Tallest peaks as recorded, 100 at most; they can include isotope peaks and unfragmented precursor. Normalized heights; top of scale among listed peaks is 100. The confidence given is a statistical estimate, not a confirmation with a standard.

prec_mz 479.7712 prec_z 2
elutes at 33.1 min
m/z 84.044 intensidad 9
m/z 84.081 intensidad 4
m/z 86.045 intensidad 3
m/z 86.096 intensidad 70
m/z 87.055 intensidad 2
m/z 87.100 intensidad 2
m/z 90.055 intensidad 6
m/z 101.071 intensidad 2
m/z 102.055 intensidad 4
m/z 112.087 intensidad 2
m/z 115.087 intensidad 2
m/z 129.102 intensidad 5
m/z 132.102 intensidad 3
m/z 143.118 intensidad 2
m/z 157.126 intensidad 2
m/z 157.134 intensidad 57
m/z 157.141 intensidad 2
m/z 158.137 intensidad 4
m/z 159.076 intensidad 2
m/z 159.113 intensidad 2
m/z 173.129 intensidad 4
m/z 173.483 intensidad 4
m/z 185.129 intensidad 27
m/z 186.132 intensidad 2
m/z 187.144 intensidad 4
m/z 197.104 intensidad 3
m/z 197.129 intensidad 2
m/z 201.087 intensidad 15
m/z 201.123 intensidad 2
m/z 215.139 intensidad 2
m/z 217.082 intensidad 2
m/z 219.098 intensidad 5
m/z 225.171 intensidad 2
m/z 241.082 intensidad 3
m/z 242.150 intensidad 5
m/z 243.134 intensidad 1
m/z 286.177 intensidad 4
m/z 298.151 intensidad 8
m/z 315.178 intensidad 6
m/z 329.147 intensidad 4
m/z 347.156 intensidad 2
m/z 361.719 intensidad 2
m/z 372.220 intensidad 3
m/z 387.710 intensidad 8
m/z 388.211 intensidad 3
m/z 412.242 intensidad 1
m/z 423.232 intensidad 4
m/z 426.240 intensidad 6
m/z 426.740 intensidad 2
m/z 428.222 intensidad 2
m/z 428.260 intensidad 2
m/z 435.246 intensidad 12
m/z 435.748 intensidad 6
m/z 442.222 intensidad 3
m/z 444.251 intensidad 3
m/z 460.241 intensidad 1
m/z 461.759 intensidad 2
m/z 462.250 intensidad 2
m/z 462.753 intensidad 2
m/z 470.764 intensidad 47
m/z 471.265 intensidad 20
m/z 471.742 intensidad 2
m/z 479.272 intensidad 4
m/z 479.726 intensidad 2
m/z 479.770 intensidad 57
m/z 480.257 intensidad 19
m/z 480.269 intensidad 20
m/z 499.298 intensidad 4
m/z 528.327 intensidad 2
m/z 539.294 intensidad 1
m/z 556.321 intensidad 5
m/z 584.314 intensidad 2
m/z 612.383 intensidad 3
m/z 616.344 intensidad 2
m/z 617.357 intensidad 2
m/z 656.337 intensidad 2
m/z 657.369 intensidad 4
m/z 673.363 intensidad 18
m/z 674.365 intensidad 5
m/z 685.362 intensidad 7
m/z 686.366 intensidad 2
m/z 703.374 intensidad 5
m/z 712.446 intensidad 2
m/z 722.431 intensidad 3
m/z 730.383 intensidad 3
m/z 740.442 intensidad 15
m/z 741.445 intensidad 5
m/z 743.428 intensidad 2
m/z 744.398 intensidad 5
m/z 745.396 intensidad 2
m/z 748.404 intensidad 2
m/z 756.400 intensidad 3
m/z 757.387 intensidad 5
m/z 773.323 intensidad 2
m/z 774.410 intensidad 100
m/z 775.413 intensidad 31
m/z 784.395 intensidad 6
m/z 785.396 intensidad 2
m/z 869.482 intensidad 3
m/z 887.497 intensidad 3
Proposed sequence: ALTGRIQEA, probability 99%
Mods: none; Elemental formula: C40H71N13O14; Monoisotopic mass: 957.5243 Da; Error: +3.7 ppm; Bond coverage: 8 of 8; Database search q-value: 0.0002; Protein: Malate dehydrogenase, mitochondrial (MDH2, P40926)
Annotated peaks:
90.055 → y_1
219.098 → y_2
347.156 → y_3
460.241 → y_4
616.344 → y_5
673.363 → y_6
774.410 → y_7
387.710 → y_7(2+)
887.497 → y_8
444.251 → y_8(2+)
185.129 → b_2
286.177 → b_3
499.298 → b_5
612.383 → b_6
740.442 → b_7
869.482 → b_8
435.246 → b_8(2+)
201.087 → y_2-H2O
329.147 → y_3-H2O
656.337 → y_6-NH3
756.400 → y_7-H2O
757.387 → y_7-NH3
722.431 → b_7-H2O
361.719 → b_7-H2O(2+)
426.240 → b_8-H2O(2+)
157.134 → a_2
712.446 → a_7
470.764 → precursor-H2O(2+)
479.770 → precursor(2+)
159.076 → internal-TG
187.144 → internal-LT-CO
197.129 → internal-LT-H2O
215.139 → internal-LT
242.150 → internal-IQ
315.178 → internal-TGR
428.260 → internal-LTGR
84.044 → imm(E-H2O)
86.096 → imm(L/I)
101.071 → imm(Q)
102.055 → imm(E)
112.087 → imm(R-NH3)
87.100 → imm(L/I) iso1
158.137 → a_2 iso1
186.132 → b_2 iso1
388.211 → y_7(2+) iso1
426.740 → b_8-H2O(2+) iso1
435.748 → b_8(2+) iso1
471.265 → precursor-H2O(2+) iso1
480.269 → precursor(2+) iso1
674.365 → y_6 iso1
741.445 → b_7 iso1
775.413 → y_7 iso1

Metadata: In terms of species, the sample is from Homo sapiens. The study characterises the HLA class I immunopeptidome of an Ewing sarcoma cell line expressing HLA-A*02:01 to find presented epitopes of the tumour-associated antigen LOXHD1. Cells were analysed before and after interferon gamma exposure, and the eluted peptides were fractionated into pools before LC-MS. Take into account that no protease digestion was applied to these peptides. The fragmentation method was HCD, and the measurements were made on Orbitrap Fusion.